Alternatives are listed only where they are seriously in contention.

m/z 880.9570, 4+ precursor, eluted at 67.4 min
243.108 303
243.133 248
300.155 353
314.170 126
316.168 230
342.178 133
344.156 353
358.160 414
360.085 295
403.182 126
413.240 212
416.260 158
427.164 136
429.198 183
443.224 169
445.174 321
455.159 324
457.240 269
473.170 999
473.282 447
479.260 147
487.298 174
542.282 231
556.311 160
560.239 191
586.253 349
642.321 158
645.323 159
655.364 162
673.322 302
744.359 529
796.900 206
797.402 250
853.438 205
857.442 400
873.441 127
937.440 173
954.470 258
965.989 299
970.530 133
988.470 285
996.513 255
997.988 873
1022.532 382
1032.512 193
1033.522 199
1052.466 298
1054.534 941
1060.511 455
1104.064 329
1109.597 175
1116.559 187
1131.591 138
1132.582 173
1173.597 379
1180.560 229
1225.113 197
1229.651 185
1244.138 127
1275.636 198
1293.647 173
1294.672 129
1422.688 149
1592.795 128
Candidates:
#1 AMLEDIAILTGGQVISSDLGLELKDTTM[Oxidation]DQLGR picked at isotope +1: near certain, 99%
PTMs: oxidation on M28
Chemical formula: C149H255N39O54S2
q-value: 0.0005
Measured neutral mass: 3519.799 Da (M+1 peak)
Assigned peaks:
* 1054.534 = y(19) 2+
* 997.988 = y(18) 2+
* 744.359 = b(7)
* 473.282 = y(4)
* 358.160 = int. LED
* 857.442 = b(8)
* 1022.532 = y(19)-CH4SO 2+
* 300.155 = int. DIA
* 344.156 = int. TGGQ
* 1104.064 = y(20) 2+
* 243.108 = int. GGQ
* 673.322 = b(6)
* 965.989 = y(18)-CH4SO 2+
* 1052.466 = y(9)
* 988.470 = y(9)-CH4SO
* 954.470 = y(17) 2+
* 797.402 = y(14) 2+ 13C
* 316.168 = b(3)
* 1180.560 = y(10)
* 413.240 = int. DIAI
* 796.900 = y(14) 2+
* 853.438 = y(15) 2+
* 1275.636 = y(24) 2+
* 1225.113 = y(23) 2+
* 560.239 = b(5)
* 1116.559 = y(10)-CH4SO
* 1229.651 = y(11)-CH4SO
* 429.198 = int. EDIA
* 1293.647 = y(11)
* 937.440 = y(8)
* 645.323 = a(6)
* 1422.688 = y(12)
* 970.530 = b(9)
* 342.178 = int. GGQV
* 1592.795 = y(14)
* 873.441 = y(8)-CH4SO
* 403.182 = int. ISSD

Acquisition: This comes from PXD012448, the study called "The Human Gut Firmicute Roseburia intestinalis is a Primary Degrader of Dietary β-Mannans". The sample derives from Roseburia intestinalis L1-82. The digestion used trypsin. Tandem mass spectra were obtained on Q Exactive by means of HCD fragmentation.